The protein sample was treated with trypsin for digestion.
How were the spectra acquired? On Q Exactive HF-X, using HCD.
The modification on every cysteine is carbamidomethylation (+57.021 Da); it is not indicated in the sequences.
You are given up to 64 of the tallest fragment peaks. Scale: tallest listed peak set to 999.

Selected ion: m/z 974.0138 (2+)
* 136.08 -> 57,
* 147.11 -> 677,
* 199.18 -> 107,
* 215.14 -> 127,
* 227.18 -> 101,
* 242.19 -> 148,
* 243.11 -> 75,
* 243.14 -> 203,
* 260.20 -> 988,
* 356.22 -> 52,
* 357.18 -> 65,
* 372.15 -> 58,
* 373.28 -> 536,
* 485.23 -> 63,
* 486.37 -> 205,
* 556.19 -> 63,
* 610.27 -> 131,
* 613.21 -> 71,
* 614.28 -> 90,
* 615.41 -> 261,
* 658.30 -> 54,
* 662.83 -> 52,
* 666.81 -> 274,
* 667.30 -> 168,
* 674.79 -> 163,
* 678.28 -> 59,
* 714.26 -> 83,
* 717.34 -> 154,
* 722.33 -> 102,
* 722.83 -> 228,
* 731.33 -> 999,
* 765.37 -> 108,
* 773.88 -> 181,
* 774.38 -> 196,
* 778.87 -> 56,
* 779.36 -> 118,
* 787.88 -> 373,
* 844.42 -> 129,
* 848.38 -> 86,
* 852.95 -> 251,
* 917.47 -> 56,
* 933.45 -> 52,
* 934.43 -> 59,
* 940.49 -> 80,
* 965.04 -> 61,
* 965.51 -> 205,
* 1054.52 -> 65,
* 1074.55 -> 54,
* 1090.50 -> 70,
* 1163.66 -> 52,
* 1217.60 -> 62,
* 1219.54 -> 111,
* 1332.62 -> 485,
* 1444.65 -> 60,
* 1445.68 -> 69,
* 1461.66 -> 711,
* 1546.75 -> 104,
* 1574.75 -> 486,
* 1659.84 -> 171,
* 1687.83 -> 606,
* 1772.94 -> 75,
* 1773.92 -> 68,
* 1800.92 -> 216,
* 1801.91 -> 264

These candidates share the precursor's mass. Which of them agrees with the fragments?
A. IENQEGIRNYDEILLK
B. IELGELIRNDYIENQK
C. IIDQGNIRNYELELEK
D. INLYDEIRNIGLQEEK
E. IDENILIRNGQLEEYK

A, which is IENQEGIRNYDEILLK. Count of matched b and y ions: 22 for A, 6 for B, 4 for C, 3 for D and 3 for E.

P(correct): 99%
Peak annotations:
m/z 147.11: y1
m/z 260.20: y2
m/z 373.28: y3
m/z 486.37: y4
m/z 615.41: y5
m/z 852.95: y14^2+
m/z 917.47: y15^2+
m/z 243.14: b2
m/z 357.18: b3
m/z 485.23: b4
m/z 614.28: b5
m/z 940.49: b8
m/z 1217.60: b10
m/z 1332.62: b11
m/z 666.81: b11^2+
m/z 1461.66: b12
m/z 731.33: b12^2+
m/z 1574.75: b13
m/z 787.88: b13^2+
m/z 1687.83: b14
m/z 844.42: b14^2+
m/z 1800.92: b15
m/z 242.19: y2-H2O
m/z 658.30: b11-NH3^2+
m/z 722.33: b12-H2O^2+
m/z 722.83: b12-NH3^2+
m/z 778.87: b13-H2O^2+
m/z 779.36: b13-NH3^2+
m/z 215.14: a2
m/z 1546.75: a13
m/z 1659.84: a14
m/z 965.51: p-NH3^2+
m/z 199.18: IL-CO internal
m/z 227.18: IL internal
m/z 243.11: NQ internal
m/z 356.22: EIL internal
m/z 372.15: ENQ internal
m/z 136.08: immonium Y
m/z 1801.91: b15 isotope